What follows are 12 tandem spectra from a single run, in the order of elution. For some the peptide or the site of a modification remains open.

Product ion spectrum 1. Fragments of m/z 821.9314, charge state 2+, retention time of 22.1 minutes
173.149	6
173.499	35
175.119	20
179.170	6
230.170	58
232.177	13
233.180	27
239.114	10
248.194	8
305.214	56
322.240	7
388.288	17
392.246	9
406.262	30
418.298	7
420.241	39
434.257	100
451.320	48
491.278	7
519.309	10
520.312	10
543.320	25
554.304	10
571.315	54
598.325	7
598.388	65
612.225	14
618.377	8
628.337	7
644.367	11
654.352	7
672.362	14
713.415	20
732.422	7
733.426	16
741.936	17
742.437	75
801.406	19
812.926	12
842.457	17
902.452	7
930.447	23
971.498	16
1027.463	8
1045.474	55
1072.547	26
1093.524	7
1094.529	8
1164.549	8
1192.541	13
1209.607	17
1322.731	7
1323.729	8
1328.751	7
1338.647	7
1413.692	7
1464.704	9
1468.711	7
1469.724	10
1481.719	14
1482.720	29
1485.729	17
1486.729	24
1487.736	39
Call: [+304.2071]-EHTEEDFK[+304.2071] - near certain, 99%
Calculated mass: 1641.8495 Da | Mass error: -0.8 ppm | Matched intensity: 51% | Cleavages seen: 7 of 7 | Stretches of unproven order: none
Peak assignments:
mz,ion
434.257,b1
598.388,y2
305.214,cleaved tag
1045.474,b6
571.315,b2
451.320,y1
406.262,a1
1072.547,y6
543.320,a2
930.447,b5
713.415,y3
801.406,b4
1209.607,y7
842.457,y4
971.498,y5
672.362,b3
1192.541,b7
812.926,precursor-H2O++
644.367,a3
239.114,internal HT
1027.463,b6-H2O
1164.549,a7
902.452,a5
654.352,b3-H2O

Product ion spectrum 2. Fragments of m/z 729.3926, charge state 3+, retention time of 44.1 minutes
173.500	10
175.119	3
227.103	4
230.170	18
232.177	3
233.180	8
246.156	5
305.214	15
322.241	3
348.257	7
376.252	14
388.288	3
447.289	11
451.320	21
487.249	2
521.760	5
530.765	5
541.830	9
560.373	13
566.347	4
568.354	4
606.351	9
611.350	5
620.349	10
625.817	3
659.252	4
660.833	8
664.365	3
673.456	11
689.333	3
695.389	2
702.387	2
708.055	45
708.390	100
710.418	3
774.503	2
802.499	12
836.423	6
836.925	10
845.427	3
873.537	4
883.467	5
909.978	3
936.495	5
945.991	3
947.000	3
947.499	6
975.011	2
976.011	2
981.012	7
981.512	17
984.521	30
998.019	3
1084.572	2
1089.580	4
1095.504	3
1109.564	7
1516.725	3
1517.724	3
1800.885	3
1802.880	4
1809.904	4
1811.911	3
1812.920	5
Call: [+304.2071]-AALLEAGM[+15.9949]PESTEDK[+304.2071] - very likely, 90%
Calculated mass: 2185.1433 Da | Mass error: +5.8 ppm | Matched intensity: 52% | Cleavages seen: 11 of 14 | Stretches of unproven order: G7-M8, P9-E10, S11-T12
Peak assignments:
mz,ion
708.390,precursor-CH4SO+++ 13C
708.055,precursor-CH4SO+++
451.320,y1
305.214,cleaved tag
376.252,b1
560.373,b3
802.499,b5
447.289,b2
673.456,b4
348.257,a1
1109.564,y7
883.467,y5
566.347,y2
873.537,b6
659.252,internal PESTED
695.389,y3
774.503,a5

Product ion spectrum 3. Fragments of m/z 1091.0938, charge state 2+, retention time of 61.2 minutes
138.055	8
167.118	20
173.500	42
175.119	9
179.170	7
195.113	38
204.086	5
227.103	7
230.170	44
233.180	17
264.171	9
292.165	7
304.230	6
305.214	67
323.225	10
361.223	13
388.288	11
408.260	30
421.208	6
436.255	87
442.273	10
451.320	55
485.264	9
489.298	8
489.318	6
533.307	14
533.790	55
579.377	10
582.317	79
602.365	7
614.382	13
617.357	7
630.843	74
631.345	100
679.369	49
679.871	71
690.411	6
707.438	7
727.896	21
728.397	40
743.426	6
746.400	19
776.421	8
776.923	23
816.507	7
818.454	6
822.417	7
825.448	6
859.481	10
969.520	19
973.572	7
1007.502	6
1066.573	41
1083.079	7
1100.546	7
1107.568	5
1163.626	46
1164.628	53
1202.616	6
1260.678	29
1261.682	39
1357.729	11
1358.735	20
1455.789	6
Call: [+304.2071]-MPPPPPPPPPEEYK[+304.2071] - near certain, 99%
Calculated mass: 2180.1837 Da | Mass error: -4.9 ppm | Matched intensity: 63% | Cleavages seen: 12 of 13 | Stretches of unproven order: P10-E11
Peak assignments:
mz,ion
631.345,y8++ 13C
436.255,b1
582.317,y7++
630.843,y8++
679.871,y9++ 13C
305.214,cleaved tag
451.320,y1
1164.628,y7 13C
679.369,y9++
1163.626,y7
1066.573,y6
1261.682,y8 13C
408.260,a1
1260.678,y8
727.896,y10++
969.520,y5
533.307,b2
614.382,y2
1357.729,y9
776.421,y11++
292.165,internal PPP
602.365,a3
743.426,y3
421.208,internal PPPE

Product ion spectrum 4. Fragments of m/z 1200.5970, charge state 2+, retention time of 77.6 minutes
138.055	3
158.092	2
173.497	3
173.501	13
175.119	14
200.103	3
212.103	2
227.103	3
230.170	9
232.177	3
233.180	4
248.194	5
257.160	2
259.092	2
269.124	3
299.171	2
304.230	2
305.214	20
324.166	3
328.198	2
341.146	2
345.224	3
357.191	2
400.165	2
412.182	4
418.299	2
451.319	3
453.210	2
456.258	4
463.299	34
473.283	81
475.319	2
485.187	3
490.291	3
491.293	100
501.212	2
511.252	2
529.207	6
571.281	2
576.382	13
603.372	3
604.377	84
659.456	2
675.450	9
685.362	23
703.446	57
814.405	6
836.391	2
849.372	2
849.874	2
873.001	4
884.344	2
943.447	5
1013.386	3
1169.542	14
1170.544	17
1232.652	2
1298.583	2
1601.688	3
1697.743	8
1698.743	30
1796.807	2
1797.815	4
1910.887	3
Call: [+304.2071]-WIVPGGGMEPEEEPDGAAVR - near certain, 99%
Calculated mass: 2399.1752 Da | Mass error: +1.8 ppm | Matched intensity: 83% | Cleavages seen: 11 of 19 | Stretches of unproven order: P4-M8, P10-E11, P14-D15, G16-A17, A18-V19
Peak assignments:
mz,ion
491.293,b1
604.377,b2
473.283,y5
703.446,b3
463.299,a1
685.362,y7
305.214,cleaved tag
1170.544,y11 13C
175.119,y1
1169.542,y11
576.382,a2
675.450,a3
1697.743,y17
529.207,internal PGGGME
814.405,y8
943.447,y9
456.258,y5-NH3
1797.815,y18 13C
412.182,internal PDGAA
485.187,internal EPEE
269.124,internal PGGG
345.224,y3
200.103,internal GAA
227.103,internal EP
849.874,y17++ 13C
400.165,internal PGGGM
158.092,y1-NH3
1796.807,y18
341.146,internal PDGA
511.252,internal PDGAAV
1298.583,y12
299.171,internal GAAV
328.198,y3-NH3
257.160,y2-NH3
212.103,internal PGG
259.092,internal EE
571.281,y6-NH3
849.372,y17++

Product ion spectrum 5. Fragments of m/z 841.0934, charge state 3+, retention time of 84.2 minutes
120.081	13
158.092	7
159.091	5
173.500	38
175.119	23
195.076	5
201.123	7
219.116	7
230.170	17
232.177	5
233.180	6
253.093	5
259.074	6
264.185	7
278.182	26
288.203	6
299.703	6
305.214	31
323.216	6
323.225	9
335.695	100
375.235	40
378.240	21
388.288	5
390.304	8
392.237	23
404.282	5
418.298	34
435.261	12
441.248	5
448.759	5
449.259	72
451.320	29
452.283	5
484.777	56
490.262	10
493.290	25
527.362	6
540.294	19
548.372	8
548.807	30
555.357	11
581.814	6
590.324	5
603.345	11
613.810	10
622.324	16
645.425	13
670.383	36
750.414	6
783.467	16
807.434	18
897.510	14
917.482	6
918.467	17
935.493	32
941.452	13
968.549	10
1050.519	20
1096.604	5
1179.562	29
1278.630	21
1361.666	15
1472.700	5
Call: [+304.2071]-LHDINAQM[+15.9949]VEDQGFLDSLR - near certain, 99%
Calculated mass: 2520.2603 Da | Mass error: -0.8 ppm | Matched intensity: 74% | Cleavages seen: 18 of 18 | Stretches of unproven order: none
Peak assignments:
mz,ion
335.695,b3++
449.259,b5++
484.777,b6++
375.235,y3
670.383,b3
418.298,b1
935.493,y8
305.214,cleaved tag
548.807,b7++
1179.562,y10
278.182,b2++
175.119,y1
392.237,b4++
1278.630,y11
1050.519,y9
540.294,b7-NH3++
807.434,y7
918.467,y8-NH3
622.324,b8++
783.467,b4
1361.666,y12-CH4SO
897.510,b5
120.081,F immonium
603.345,y5
555.357,b2
490.262,y4
968.549,b6
613.810,b8-NH3++
390.304,a1
158.092,y1-NH3
201.123,internal SL
917.482,y8-H2O
288.203,y2
527.362,a2
750.414,y6
253.093,internal HD
1096.604,b7

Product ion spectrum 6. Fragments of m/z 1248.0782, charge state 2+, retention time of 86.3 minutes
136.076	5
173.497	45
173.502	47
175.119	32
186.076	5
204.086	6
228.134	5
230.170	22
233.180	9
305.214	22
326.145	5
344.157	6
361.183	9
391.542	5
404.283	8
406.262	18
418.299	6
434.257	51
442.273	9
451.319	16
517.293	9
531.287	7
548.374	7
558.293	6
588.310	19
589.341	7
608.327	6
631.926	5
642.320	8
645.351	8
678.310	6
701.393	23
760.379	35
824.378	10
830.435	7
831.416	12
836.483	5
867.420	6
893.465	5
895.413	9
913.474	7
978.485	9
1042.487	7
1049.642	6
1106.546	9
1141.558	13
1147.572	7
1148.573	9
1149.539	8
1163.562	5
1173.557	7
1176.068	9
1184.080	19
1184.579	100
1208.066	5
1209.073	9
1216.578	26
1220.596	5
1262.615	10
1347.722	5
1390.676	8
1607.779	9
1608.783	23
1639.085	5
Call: [+304.2071]-EM[+15.9949]QDAFQNAYM[+15.9949]ELGGLGER - near certain, 99%
Calculated mass: 2494.1429 Da | Mass error: -0.4 ppm | Matched intensity: 41% | Cleavages seen: 10 of 18 | Stretches of unproven order: M2-D4, Q7-M11, G15-L16, G17-E18
Peak assignments:
mz,ion
434.257,b1
760.379,b4-CH4SO
175.119,y1
701.393,y7
305.214,cleaved tag
588.310,y6
406.262,a1
831.416,b5-CH4SO
824.378,b4
1148.573,y11-CH4SO 13C
978.485,b6-CH4SO
361.183,y3
1106.546,b7-CH4SO
517.293,b2-CH4SO
895.413,b5
1607.779,y15-CH4SO
645.351,b3-CH4SO
1147.572,y11-CH4SO
1042.487,b6
531.287,y5
830.435,y8
913.474,y9-CH4SO
344.157,y3-NH3
867.420,a5
228.134,internal LGG
136.076,Y immonium

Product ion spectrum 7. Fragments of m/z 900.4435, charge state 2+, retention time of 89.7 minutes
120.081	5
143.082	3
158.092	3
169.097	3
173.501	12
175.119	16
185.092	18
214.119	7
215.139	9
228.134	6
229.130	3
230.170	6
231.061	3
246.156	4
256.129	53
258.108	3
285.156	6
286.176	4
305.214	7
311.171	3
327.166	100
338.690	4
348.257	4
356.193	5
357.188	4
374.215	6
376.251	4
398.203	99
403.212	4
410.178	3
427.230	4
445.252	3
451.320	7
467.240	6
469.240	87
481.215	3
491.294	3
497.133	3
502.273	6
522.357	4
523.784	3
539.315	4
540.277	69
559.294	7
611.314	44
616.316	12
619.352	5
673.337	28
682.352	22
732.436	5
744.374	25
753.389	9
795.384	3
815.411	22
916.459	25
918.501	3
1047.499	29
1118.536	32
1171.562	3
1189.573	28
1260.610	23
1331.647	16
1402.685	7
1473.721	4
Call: [+42.0106]-AAAAAAAAAAMTAAGGGGAGAAR - near certain, 99%
Calculated mass: 1798.8744 Da | Mass error: -1.1 ppm | Matched intensity: 86% | Cleavages seen: 20 of 22 | Stretches of unproven order: A1-A2, G20-A21
Peak assignments:
mz,ion
327.166,b4
398.203,b5
469.240,b6
540.277,b7
256.129,b3
611.314,b8
1118.536,y14
1047.499,y13
673.337,y9
1189.573,y15
916.459,y12
744.374,y10
1260.610,y16
682.352,b9
815.411,y11
185.092,b2
175.119,y1
1331.647,y17
616.316,y8
753.389,b10
1402.685,y18
214.119,internal AAA
559.294,y7
285.156,internal AAAA
374.215,y4
502.273,y6
228.134,a3
246.156,y2
1473.721,y19
357.188,y4-NH3
229.130,y2-NH3
445.252,y5
158.092,y1-NH3
143.082,internal AA
1171.562,y15-H2O

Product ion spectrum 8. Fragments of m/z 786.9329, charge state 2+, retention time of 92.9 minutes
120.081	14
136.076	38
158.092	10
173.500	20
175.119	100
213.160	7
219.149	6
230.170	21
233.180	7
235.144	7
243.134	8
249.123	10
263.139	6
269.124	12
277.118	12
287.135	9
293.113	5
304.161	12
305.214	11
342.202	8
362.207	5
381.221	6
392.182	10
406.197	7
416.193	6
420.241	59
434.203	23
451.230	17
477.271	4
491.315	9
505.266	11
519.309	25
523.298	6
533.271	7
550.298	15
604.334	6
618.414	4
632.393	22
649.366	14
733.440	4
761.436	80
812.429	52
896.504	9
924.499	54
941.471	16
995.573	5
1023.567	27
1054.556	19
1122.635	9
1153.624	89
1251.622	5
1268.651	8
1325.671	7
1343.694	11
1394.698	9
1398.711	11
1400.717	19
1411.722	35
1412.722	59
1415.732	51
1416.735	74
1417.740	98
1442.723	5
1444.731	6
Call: [+304.2071]-DVLEYVVFER - near certain, 99%
Calculated mass: 1571.8520 Da | Mass error: -0.5 ppm | Matched intensity: 63% | Cleavages seen: 9 of 9 | Stretches of unproven order: none
Peak assignments:
mz,ion
175.119,y1
1153.624,y9
761.436,b4
420.241,b1
924.499,b5
812.429,y6
136.076,Y immonium
1023.567,b6
519.309,b2
434.203,y3-NH3
632.393,b3
1054.556,y8
451.230,y3
941.471,y7
550.298,y4
120.081,F immonium
649.366,y5
277.118,internal FE
304.161,y2
505.266,internal VLEY
305.214,cleaved tag
158.092,y1-NH3
249.123,internal FE-CO
392.182,internal EYV
1122.635,b7
287.135,y2-NH3
896.504,a5
491.315,a2
342.202,internal VLE
243.134,internal LE
235.144,internal YV-CO
213.160,internal VL
406.197,internal LEY
533.271,y4-NH3
263.139,internal YV
362.207,internal YVV
293.113,internal EY
995.573,a6
733.440,a4

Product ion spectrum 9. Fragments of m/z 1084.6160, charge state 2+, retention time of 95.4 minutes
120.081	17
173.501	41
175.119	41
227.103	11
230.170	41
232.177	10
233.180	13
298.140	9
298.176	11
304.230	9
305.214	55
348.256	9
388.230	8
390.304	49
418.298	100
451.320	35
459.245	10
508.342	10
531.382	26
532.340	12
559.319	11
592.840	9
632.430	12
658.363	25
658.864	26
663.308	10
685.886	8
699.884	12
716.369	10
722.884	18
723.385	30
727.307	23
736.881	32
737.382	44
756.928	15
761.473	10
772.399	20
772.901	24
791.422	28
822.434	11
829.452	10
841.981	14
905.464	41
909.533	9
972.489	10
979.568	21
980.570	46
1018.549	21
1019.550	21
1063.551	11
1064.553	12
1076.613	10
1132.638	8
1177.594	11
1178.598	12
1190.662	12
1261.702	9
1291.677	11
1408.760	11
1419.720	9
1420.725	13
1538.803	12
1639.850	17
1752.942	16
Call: [+304.2071]-ILTEAEIDAHLVALAER - very likely, 90%
Calculated mass: 2167.2173 Da | Mass error: +0.1 ppm | Matched intensity: 27% | Cleavages seen: 7 of 16 | Stretches of unproven order: A5-D8, A9-V12, A13-E16
Peak assignments:
mz,ion
418.298,b1
305.214,cleaved tag
390.304,a1
175.119,y1
531.382,b2
979.568,y9
632.430,b3
1190.662,y11-NH3
559.319,y5
761.473,b4

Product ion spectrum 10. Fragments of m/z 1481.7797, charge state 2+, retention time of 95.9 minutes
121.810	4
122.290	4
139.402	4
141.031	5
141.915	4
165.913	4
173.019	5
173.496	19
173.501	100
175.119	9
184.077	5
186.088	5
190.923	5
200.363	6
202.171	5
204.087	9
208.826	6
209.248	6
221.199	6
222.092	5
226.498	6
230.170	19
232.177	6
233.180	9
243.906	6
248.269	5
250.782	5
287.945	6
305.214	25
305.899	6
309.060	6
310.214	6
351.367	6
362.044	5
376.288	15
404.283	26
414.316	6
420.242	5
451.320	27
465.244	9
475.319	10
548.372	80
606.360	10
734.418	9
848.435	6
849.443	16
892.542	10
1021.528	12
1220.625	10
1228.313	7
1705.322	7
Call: [+304.2071]-VAMQDATAQM[+15.9949]AMLQFISSGLPK[+304.2071] - toss-up, 45% / [+304.2071]-VAMQDATAQMAM[+15.9949]LQFISSGLPK[+304.2071] - toss-up, 40%
Too few site-determining ions to place the modification firmly.
Peak assignments, assuming the first:
mz,ion
548.372,y2
451.320,y1
404.283,b1
305.214,cleaved tag
849.443,b5
376.288,a1
1021.528,b7
1220.625,b9
475.319,b2
606.360,b3
892.542,y6
734.418,b4

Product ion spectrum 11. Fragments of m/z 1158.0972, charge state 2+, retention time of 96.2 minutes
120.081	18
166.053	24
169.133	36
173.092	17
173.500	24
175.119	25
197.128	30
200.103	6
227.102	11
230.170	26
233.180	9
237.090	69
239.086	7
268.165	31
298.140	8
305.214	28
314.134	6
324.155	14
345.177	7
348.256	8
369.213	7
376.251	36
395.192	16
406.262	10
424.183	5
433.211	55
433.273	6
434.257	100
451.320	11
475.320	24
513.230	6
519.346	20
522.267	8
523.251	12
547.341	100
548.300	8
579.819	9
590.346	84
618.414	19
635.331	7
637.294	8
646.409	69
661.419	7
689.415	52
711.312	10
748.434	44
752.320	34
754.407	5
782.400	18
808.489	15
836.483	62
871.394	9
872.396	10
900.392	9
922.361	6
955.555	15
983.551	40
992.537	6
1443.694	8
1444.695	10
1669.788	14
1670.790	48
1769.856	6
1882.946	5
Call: [+304.2071]-ELVPESQAYMDLLAFER - very likely, 90%
Calculated mass: 2314.1840 Da | Mass error: -1.8 ppm | Matched intensity: 33% | Cleavages seen: 7 of 16 | Stretches of unproven order: P4-E5, S6-D11, A14-E16
Peak assignments:
mz,ion
434.257,b1
547.341,b2
646.409,b3
748.434,y6
305.214,cleaved tag
175.119,y1
519.346,a2
618.414,a3
120.081,F immonium
1669.788,y14
406.262,a1
1444.695,y12 13C
1443.694,y12
522.267,y4
513.230,internal PESQA
314.134,internal PES

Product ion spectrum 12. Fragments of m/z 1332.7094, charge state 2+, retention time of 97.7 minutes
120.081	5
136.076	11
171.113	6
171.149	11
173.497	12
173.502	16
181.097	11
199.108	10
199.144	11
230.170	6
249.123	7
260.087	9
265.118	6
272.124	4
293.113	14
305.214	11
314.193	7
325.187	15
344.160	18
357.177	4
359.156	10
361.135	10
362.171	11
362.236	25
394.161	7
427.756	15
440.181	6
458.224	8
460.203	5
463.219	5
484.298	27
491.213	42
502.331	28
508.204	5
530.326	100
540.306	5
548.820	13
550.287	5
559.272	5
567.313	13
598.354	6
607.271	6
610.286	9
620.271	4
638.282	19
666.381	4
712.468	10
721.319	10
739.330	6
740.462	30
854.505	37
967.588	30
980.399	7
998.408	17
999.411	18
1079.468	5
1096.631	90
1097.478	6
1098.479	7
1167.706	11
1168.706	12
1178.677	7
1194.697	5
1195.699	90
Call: [+304.2071]-GPAPLNLEVPTYEFTSGDVVVVG - very likely, 90%
Calculated mass: 2663.4019 Da | Mass error: +0.9 ppm | Matched intensity: 76% | Cleavages seen: 7 of 22 | Stretches of unproven order: P2-A3, P4-L5, P10-G23
Peak assignments:
mz,ion
530.326,b3
1195.699,b9
1096.631,b8
491.213,internal PTYE
854.505,b6
740.462,b5
967.588,b7
502.331,a3
362.236,b1
638.282,internal PTYEF
344.160,internal PTY-H2O
325.187,internal PLN
293.113,internal YE
567.313,internal PLNLE
1168.706,a9 13C
181.097,internal PT-H2O
1167.706,a9
362.171,internal PTY
199.144,internal VV
171.149,internal VV-CO
136.076,Y immonium
305.214,cleaved tag
361.135,internal TSGD
712.468,a5
199.108,internal PT
359.156,internal SGDV
260.087,internal SGD
1178.677,b9-NH3
394.161,internal TYE
249.123,internal FT
171.113,internal PT-CO
440.181,internal YEF
739.330,internal PTYEFT
265.118,internal TY
120.081,F immonium
272.124,internal GDV
357.177,internal NLE
666.381,internal PLNLEV

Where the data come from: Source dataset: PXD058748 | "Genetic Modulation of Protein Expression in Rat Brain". The sample material stems from Rattus norvegicus. The sample: material: whole brain. Peptides were produced with trypsin as the protease. Acquired on Orbitrap Fusion with HCD.